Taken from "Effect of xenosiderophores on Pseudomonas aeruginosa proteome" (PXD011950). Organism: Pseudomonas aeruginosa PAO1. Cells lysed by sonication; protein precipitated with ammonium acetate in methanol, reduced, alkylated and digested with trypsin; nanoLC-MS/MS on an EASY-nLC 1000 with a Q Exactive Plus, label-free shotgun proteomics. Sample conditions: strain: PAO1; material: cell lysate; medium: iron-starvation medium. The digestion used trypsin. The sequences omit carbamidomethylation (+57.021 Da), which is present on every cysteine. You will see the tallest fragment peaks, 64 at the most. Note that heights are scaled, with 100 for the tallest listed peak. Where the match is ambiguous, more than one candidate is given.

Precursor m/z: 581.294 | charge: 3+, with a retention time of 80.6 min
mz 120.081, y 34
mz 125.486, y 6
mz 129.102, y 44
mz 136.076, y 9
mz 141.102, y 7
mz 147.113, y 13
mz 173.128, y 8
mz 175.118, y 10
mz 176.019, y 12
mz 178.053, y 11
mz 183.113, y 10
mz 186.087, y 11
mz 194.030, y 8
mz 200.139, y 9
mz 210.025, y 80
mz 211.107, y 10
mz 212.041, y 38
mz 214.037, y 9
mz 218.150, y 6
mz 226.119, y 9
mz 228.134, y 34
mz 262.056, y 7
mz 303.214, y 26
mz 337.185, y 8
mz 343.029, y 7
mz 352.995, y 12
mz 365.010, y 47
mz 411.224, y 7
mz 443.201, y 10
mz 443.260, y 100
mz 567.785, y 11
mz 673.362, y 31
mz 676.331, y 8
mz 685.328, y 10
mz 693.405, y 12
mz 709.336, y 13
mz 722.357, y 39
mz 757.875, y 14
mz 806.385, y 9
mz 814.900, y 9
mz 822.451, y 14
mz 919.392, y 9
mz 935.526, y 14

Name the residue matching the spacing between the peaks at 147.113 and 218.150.
A residue mass of 71.037, that of alanine (A), matches the observed gap of 71.037.

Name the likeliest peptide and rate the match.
{"LNAGQCYIEHIPQAK": "99%"}

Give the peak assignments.
y1 at 147.113; y2 at 218.150; y4 at 443.260; y6 at 693.405; y7 at 822.451; y8 at 935.526; y12(2+) at 722.357; y13(2+) at 757.875; y14(2+) at 814.900; b2 at 228.134; y1-18 at 129.102; y11-17(2+) at 685.328; y14-17(2+) at 806.385; b2-17 at 211.107; a2 at 200.139; immonium Y at 136.076